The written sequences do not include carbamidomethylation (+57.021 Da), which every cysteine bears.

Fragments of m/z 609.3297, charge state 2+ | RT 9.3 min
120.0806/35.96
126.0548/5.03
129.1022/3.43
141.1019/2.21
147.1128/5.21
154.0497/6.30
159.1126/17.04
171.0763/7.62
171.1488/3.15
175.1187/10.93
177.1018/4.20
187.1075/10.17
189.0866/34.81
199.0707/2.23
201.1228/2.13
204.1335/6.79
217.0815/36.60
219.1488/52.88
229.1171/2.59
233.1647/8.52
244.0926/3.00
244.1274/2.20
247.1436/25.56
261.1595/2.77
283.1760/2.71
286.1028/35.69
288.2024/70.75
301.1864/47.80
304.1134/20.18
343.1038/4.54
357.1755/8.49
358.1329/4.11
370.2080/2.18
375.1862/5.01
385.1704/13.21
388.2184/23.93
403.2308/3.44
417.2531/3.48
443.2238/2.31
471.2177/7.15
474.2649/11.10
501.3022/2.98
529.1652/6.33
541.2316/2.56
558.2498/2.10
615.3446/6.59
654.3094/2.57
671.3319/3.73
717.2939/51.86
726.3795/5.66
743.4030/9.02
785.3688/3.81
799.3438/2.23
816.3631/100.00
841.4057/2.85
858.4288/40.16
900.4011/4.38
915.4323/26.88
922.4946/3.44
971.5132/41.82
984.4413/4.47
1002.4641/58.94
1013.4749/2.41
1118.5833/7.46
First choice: VFIDQNLSPGK
Reliability: 99%
Also possible: nothing close
Modifications: none
Calculated monoisotopic mass: 1216.6452 Da
Precursor error: -0.3 ppm
Neutral mass: 1216.645 Da
Annotated peaks:
120.0806/35.96 [imm F]
126.0548/5.03 [?]
129.1022/3.43 [y1-H2O+]
141.1019/2.21 [?]
147.1128/5.21 [y1+]
154.0497/6.30 [?]
159.1126/17.04 [?]
171.0763/7.62 [?]
171.1488/3.15 [?]
175.1187/10.93 [?]
177.1018/4.20 [?]
187.1075/10.17 [y2-NH3+]
189.0866/34.81 [?]
199.0707/2.23 [?]
201.1228/2.13 [?]
204.1335/6.79 [y2+]
217.0815/36.60 [?]
219.1488/52.88 [a2+]
229.1171/2.59 [?]
233.1647/8.52 [?]
244.0926/3.00 [?]
244.1274/2.20 [?]
247.1436/25.56 [b2+]
261.1595/2.77 [?]
283.1760/2.71 [y3-H2O+]
286.1028/35.69 [?]
288.2024/70.75 [?]
301.1864/47.80 [y3+]
304.1134/20.18 [?]
343.1038/4.54 [?]
357.1755/8.49 [internal IDQ]
358.1329/4.11 [internal DQN]
370.2080/2.18 [y4-H2O+]
375.1862/5.01 [?]
385.1704/13.21 [?]
388.2184/23.93 [y4+]
403.2308/3.44 [?]
417.2531/3.48 [?]
443.2238/2.31 [internal QNLS]
471.2177/7.15 [internal IDQN]
474.2649/11.10 [?]
501.3022/2.98 [y5+]
529.1652/6.33 [?]
541.2316/2.56 [?]
558.2498/2.10 [?]
615.3446/6.59 [y6+]
654.3094/2.57 [?]
671.3319/3.73 [?]
717.2939/51.86 [?]
726.3795/5.66 [y7-NH3+]
743.4030/9.02 [y7+]
785.3688/3.81 [?]
799.3438/2.23 [?]
816.3631/100.00 [?]
841.4057/2.85 [y8-NH3+]
858.4288/40.16 [y8+]
900.4011/4.38 [?]
915.4323/26.88 [?]
922.4946/3.44 [?]
971.5132/41.82 [y9+]
984.4413/4.47 [?]
1002.4641/58.94 [?]
1013.4749/2.41 [?]
1118.5833/7.46 [y10+]

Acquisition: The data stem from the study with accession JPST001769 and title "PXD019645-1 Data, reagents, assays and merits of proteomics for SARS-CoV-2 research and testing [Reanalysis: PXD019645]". The enzyme used for digestion was trypsin. Instrument | Orbitrap Fusion Lumos.